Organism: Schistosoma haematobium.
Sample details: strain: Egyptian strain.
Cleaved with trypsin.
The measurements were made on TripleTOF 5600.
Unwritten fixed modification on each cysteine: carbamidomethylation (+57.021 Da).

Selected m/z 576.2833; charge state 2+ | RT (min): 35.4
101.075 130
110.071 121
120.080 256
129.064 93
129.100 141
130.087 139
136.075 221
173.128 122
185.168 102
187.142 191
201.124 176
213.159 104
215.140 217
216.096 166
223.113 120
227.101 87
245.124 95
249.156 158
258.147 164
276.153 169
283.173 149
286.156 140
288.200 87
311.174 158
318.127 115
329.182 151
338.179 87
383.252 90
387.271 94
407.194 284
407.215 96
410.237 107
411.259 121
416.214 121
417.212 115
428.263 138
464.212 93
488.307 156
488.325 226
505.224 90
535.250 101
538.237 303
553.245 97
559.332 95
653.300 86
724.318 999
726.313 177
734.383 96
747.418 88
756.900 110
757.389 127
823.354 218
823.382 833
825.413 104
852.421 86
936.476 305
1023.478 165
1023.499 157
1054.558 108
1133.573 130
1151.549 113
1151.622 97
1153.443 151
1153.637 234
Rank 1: GASLVWMMEK 0.99
Formula: C51H82N12O14S2
Error: +0.5 ppm
Matched intensity: 41%
Bonds covered: 7 of 9
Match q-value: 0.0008
Observed mass: 1150.552 Da
Assigned peaks: b2 (129.06), y1-H2O (129.10), y1-NH3 (130.09), b3 (216.10), y2-H2O (258.15), y2 (276.15), b4-H2O (311.17), b4 (329.18), y3 (407.19), b5-H2O (410.24), y4 (538.24), y5 (724.32), y6 (823.38), y7 (936.48), y8 (1023.50), precursor (1151.55)